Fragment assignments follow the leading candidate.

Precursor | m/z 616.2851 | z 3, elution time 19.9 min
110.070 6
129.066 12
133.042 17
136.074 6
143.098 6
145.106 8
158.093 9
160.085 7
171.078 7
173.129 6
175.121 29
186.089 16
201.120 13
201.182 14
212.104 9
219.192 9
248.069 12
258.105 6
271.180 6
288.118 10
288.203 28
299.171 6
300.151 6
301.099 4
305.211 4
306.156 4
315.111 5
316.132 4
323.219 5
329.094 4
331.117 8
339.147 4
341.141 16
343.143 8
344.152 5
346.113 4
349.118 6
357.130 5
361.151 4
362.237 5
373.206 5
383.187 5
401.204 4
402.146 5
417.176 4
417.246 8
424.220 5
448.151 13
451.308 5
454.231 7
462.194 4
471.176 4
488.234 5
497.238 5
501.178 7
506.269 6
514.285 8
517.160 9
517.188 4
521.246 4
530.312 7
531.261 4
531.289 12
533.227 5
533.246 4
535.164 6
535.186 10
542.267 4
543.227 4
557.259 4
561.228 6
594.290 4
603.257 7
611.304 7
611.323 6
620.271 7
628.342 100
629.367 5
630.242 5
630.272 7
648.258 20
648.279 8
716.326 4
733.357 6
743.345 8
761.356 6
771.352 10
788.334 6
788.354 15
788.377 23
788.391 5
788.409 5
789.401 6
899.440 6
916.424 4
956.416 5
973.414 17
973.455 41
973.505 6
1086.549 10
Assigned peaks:
133.04 imm. C(cam)
158.09 y1-NH3
173.13 a2
175.12 y1
186.09 internal GQ
201.12 b2
212.10 internal PN
248.07 internal SC(+57.02)
271.18 y2-NH3
288.12 internal TAD
288.20 y2
299.17 internal IGQ
300.15 internal ADI
306.16 y5-NH3++
341.14 internal PNE
343.14 b3-H2O
346.11 internal GQC(+57.02)
349.12 internal SC(+57.02)T
361.15 b3
401.20 internal TADI
417.25 y3
448.15 internal C(+57.02)TAD
454.23 internal PNEL
462.19 b4
501.18 internal C(+57.02)PNE
531.29 y4
533.25 b5
611.32 y5-NH3
620.27 a6
628.34 y5
630.24 b6-H2O
648.26 b6
733.36 a7
743.35 b7-H2O
761.36 b7
771.35 y6-NH3
788.38 y6
899.44 y7-NH3
916.42 y7
956.42 y8-NH3
973.46 y8
1086.55 y9
Top hit: ISC(+57.02)TADIIGQC(+57.02)PNELR (secure)
Formula: C75H127N23O27S2; Calculated mass: 1845.8713 Da; Matched intensity: 59%; Cleavages seen: 14 of 15; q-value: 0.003; Organism: Arachis hypogaea; Order not shown by the fragments: I1-S2

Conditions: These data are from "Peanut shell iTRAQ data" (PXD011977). Sample from Arachis hypogaea. The sample: run type: fraction series; material: shell; extract: high-pH reversed-phase peptide fraction; itraq channels: mixed treatment conditions. Proteins were cut into peptides with trypsin. For these measurements the instrument was TripleTOF 5600.